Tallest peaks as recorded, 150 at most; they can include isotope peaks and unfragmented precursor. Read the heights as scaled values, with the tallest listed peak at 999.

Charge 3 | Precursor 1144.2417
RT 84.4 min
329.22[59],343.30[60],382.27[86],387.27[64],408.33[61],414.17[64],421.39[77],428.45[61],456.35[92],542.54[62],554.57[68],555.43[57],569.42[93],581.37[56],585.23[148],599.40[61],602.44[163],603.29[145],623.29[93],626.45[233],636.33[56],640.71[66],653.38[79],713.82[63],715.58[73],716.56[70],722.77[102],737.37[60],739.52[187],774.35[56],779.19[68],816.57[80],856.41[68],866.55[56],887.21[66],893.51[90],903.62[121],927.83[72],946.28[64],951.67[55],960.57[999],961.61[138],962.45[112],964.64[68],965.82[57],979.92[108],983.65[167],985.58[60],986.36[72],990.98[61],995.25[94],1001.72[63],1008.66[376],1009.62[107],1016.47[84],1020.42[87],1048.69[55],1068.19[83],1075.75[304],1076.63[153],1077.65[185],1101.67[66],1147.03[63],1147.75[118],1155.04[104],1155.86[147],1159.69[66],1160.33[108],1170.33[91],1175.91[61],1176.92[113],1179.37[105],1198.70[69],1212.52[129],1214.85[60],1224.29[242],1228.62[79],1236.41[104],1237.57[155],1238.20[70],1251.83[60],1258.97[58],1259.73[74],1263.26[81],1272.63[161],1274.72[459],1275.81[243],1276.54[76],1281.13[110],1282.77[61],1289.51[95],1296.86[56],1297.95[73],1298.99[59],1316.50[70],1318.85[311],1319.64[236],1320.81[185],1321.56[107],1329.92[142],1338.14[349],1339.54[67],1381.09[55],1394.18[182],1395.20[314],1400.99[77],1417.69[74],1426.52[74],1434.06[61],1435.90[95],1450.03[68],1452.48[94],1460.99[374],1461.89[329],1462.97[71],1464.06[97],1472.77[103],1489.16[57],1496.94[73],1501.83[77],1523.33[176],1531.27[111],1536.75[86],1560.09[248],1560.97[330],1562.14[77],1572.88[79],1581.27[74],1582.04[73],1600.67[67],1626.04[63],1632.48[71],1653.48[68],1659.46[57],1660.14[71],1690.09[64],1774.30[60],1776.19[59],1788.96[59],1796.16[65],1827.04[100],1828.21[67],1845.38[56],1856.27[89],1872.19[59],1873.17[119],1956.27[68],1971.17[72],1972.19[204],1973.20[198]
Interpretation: ATVVC[Carbamidomethyl]LINDFYPGSVNVVWKADGSTINQNVK with a sodium ion in place of a proton (+21.982 Da); the site is not settled (90%)
From protein: Uncharacterized protein (A0AC11CP05) | Measured neutral mass: 3429.703 Da
Matched peaks:
| m/z | ion |
|---|---|
| 960.57 | y9 |
| 1274.72 | y12 |
| 1008.66 | b9 or y19++ |
| 1460.99 | y13 |
| 1338.14 | y24++ |
| 1461.89 | y13 iso1 |
| 1318.85 | b11 |
| 1075.75 | y10 |
| 1560.09 | y14 |
| 1275.81 | y12 iso1 |
| 626.45 | b6-H2O |
| 739.52 | b7-H2O |
| 1394.18 | y25++ |
| 602.44 | y5 |
| 1076.63 | y10 iso1 |
| 1155.86 | b10 |
| 961.61 | y9 iso1 |
| 1212.52 | y22++ |
| 903.62 | y8 |
| 1236.41 | b22++ |
| 1536.75 | b28++ |
| 816.57 | y7 |
| 715.58 | y6 |
| 1971.17 | b18 |
| 986.36 | b18++ |

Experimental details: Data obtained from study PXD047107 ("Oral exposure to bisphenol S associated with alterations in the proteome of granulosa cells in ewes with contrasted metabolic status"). The sample under study is from Ovis aries. Sample details: strain: Ile-de-France; material: granulosa cells from preovulatory follicles; fraction: gel band 3. Cleavage enzyme: trypsin. Acquired on LTQ Orbitrap Velos. Low-resolution MS/MS; allow 0.5 m/z on fragment masses.